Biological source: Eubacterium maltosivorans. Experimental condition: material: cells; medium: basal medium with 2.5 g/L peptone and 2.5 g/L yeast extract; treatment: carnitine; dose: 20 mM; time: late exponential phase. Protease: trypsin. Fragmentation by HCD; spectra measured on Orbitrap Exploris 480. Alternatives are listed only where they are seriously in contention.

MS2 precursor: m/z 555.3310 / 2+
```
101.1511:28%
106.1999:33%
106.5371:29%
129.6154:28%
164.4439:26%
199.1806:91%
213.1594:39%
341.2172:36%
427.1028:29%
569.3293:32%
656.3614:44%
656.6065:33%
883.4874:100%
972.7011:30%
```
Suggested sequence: LINISPEPVK
Estimated probability: 90%
Modifications: none | Calculated mass: 1108.6492 Da | Intensity explained: 52% | Backbone bonds with an ion: 4 of 9 | From protein: Transglutaminase (CPZ25_007980, A0A4P9C6Z5) | Location: 193-202 | Precursor neutral mass: 1108.647 Da | Order not shown by the fragments: P6-K10
Marked peaks:
```
101.1511:28% "?"
106.1999:33% "?"
106.5371:29% "?"
129.6154:28% "?"
164.4439:26% "?"
199.1806:91% "a(2)+"
213.1594:39% "?"
341.2172:36% "b(3)+"
427.1028:29% "?"
569.3293:32% "y(5)+"
656.3614:44% "y(6)+"
656.6065:33% "?"
883.4874:100% "y(8)+"
972.7011:30% "?"
```